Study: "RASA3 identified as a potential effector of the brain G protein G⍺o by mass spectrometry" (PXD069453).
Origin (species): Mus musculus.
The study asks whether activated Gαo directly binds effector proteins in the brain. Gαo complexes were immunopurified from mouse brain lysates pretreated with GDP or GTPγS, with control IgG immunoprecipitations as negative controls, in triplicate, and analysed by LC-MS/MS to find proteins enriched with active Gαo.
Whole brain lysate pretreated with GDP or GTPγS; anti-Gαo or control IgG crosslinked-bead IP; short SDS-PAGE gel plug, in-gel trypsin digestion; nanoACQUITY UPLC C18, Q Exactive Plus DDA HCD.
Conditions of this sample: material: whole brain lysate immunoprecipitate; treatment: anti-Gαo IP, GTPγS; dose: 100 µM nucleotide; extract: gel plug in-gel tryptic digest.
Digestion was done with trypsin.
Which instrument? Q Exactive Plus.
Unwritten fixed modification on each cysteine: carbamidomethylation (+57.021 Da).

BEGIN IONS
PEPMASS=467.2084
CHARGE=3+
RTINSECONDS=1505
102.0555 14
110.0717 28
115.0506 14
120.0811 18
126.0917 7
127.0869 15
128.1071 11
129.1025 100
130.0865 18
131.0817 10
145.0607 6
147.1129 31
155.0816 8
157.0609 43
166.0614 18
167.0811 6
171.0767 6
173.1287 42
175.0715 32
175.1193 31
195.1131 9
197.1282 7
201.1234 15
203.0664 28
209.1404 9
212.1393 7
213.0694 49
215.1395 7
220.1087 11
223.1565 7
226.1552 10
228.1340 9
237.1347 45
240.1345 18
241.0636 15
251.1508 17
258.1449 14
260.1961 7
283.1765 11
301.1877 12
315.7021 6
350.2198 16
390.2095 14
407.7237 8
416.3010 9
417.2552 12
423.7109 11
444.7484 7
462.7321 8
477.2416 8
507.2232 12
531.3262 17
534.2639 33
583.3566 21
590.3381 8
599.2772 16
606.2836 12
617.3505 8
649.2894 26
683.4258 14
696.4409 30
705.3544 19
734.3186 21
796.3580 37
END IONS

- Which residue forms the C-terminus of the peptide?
  Arginine, symbol R.

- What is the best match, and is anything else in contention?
  SDSGEKFN(deam)GSSQR
Assignment confidence: almost certain, 99%

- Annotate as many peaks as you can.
  102.0555 E immonium | 120.0811 F immonium | 175.0715 a2 | 175.1193 y1 | 203.0664 b2 | 390.2095 y3 | 462.7321 y8++ | 477.2416 y4 | 534.2639 y5 | 599.2772 y11++ | 649.2894 y6 | 796.3580 y7

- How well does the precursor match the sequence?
  Theory gives m/z 467.2077; the error is then +1.6 ppm.

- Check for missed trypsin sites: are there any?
  1 found, after K6.

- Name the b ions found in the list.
  b2.

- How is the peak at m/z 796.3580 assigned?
  The m/z 796.3580 peak is y7, meaning the last 7 residues (FNGSSQR), charge 1+.